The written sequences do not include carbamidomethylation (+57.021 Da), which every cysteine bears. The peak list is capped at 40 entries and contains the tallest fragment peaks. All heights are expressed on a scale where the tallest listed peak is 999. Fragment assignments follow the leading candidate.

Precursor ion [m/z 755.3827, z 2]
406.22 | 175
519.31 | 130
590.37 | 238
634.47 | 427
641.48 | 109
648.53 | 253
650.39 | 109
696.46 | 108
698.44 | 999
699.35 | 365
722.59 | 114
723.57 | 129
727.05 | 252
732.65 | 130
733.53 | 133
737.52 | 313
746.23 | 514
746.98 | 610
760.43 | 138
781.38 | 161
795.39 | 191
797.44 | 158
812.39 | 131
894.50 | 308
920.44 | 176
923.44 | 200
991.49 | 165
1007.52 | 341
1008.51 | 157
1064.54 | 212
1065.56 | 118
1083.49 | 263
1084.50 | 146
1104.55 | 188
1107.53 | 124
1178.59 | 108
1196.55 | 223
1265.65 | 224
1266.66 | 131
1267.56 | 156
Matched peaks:
406.22  y4
519.31  y5
590.37  y6
648.53  y12++
746.23  precursor-H2O++
760.43  y8
920.44  b8
923.44  y9
991.49  b9
1083.49  y10
1084.50  y10 13C
1104.55  b10
1178.59  y11-H2O
1196.55  y11
Sequence: DVVLCYGIALGSDK (confidence 99%)
Modified residues: only the fixed ones | Formula: C66H108N16O22S | Calculated mass: 1508.7545 Da | Precursor mass error: -2.4 ppm | Matched intensity: 32% | Backbone bonds with an ion: 8 of 13 | Observed mass: 1508.751 Da

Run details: Sample details: run type: standard; material: synthetic tryptic peptide pool. Acquired on Orbitrap Fusion ETD with CID. Low-resolution MS/MS; allow 0.5 m/z on fragment masses. These are synthetic peptides, not a digest.